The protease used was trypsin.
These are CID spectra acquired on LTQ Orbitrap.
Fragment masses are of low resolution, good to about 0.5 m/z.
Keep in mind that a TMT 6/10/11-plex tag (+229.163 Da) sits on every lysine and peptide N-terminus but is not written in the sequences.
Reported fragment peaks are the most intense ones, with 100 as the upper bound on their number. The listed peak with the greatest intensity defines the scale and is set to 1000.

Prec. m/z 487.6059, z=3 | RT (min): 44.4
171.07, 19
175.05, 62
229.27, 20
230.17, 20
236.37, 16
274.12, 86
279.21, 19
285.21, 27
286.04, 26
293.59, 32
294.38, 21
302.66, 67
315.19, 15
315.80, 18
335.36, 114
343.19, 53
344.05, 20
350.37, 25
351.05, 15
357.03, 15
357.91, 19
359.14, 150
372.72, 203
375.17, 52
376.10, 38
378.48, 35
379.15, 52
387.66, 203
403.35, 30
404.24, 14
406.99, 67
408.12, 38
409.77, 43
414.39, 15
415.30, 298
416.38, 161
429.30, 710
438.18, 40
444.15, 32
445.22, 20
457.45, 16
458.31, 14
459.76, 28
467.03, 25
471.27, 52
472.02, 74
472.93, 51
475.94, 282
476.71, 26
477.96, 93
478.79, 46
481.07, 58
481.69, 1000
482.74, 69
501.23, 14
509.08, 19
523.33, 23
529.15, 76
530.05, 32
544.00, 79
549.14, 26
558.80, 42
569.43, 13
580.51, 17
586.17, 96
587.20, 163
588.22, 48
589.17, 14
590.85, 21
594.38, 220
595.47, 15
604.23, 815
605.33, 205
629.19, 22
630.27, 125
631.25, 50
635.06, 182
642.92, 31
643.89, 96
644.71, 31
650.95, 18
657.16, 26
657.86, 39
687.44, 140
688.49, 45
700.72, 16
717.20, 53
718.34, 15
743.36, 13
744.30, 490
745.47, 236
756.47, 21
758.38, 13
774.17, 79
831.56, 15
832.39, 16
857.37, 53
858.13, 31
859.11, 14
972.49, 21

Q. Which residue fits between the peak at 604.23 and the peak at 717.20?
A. The residue mass of leucine or isoleucine (L/I) is 113.08, which matches the gap of 112.97.

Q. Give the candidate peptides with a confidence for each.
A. LWTGGLDNTVR, probability 0.99

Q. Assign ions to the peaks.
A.
175.05 → y1
274.12 → y2
302.66 → y5++
343.19 → b1
359.14 → y6++
372.72 → b5++
375.17 → y3
387.66 → y7++
429.30 → b6++
477.96 → b7-H2O++
481.69 → p-H2O+++
529.15 → b2
530.05 → b2 isotope
586.17 → y5-H2O
587.20 → y5-NH3
588.22 → y5-NH3 isotope
594.38 → b9++
604.23 → y5
605.33 → y5 isotope
630.27 → b3
631.25 → b3 isotope
643.89 → b10++
687.44 → b4
688.49 → b4 isotope
717.20 → y6
718.34 → y6 isotope
744.30 → b5
745.47 → b5 isotope
857.37 → b6
972.49 → b7

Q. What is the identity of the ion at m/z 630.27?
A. m/z 630.27 is assigned as b3, that is, the first 3 residues (LWT), charge 1+.

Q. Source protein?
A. Transducin-like enhancer protein 1 (TLE1, Q04724), residues 631 to 641; the same sequence is also encoded elsewhere (other genes: 3).